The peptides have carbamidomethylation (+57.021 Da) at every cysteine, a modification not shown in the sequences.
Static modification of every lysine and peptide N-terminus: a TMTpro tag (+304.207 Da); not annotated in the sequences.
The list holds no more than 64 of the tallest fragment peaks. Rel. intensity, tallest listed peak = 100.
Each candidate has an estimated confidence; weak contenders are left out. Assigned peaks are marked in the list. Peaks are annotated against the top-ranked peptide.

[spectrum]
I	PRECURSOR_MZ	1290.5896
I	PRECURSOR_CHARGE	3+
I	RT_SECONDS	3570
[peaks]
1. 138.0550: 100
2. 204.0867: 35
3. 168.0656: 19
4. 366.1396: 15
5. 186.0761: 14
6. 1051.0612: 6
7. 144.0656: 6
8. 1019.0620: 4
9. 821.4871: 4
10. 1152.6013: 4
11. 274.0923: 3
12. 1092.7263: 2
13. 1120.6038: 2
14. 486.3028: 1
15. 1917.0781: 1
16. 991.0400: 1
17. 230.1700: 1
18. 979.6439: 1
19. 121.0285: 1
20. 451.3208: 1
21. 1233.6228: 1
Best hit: unidentified

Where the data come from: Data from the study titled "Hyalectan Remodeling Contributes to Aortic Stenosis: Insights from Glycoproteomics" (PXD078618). This sample is of Homo sapiens origin. Sample details: material: aortic valve leaflet; extract: guanidine HCl extract, glycopeptide enriched (HILIC-Z); multiplexed groups: control valve, noncalcified and calcified regions of diseased valve, pooled reference. The proteins underwent trypsin digestion. Instrument used: Orbitrap Ascend. Fragmentation used: HCD.